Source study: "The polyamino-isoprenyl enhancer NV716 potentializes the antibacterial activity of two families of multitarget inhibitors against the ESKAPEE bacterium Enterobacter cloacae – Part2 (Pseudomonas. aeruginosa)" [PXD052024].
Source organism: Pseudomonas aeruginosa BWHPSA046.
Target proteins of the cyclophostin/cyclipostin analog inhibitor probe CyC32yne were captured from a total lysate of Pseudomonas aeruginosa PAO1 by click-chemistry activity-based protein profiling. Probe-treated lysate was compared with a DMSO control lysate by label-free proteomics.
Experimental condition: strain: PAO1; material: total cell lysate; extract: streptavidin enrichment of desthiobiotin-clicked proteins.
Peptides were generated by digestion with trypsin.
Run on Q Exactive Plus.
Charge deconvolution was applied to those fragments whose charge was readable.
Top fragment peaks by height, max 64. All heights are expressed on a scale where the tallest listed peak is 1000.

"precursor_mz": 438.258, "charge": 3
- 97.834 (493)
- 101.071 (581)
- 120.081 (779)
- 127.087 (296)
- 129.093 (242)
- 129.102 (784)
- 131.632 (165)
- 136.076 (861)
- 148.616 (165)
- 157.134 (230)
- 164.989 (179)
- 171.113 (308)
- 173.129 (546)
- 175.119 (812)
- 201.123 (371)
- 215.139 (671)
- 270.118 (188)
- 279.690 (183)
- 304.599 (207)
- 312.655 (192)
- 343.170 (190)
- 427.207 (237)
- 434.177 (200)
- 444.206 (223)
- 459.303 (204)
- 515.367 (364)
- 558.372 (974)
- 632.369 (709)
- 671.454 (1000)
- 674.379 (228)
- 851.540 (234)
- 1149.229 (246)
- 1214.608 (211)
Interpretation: IDSQPTIVK[Carbamyl]LR (strong, 90%)
Modified residues: carbamylation on K9; Theoretical neutral mass: 1311.7510 Da; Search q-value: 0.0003; Source protein: Bifunctional protein HldE (hldE, Q9HUG9); Location: 98-108; Species: Pseudomonas aeruginosa; Order not fixed by the main ion series: I1-Q4, P5-T6, K9-L10
Ions assigned:
- 97.834 (493) "none"
- 101.071 (581) "imm(Q)"
- 120.081 (779) "none"
- 127.087 (296) "none"
- 129.093 (242) "none"
- 129.102 (784) "none"
- 131.632 (165) "none"
- 136.076 (861) "none"
- 148.616 (165) "none"
- 157.134 (230) "none"
- 164.989 (179) "none"
- 171.113 (308) "none"
- 173.129 (546) "none"
- 175.119 (812) "y1"
- 201.123 (371) "a2"
- 215.139 (671) "none"
- 270.118 (188) "none"
- 279.690 (183) "y4^2"
- 304.599 (207) "none"
- 312.655 (192) "none"
- 343.170 (190) "none"
- 427.207 (237) "none"
- 434.177 (200) "none"
- 444.206 (223) "b4"
- 459.303 (204) "y3"
- 515.367 (364) "none"
- 558.372 (974) "y4"
- 632.369 (709) "none"
- 671.454 (1000) "y5"
- 674.379 (228) "none"
- 851.540 (234) "y7-18"
- 1149.229 (246) "none"
- 1214.608 (211) "none"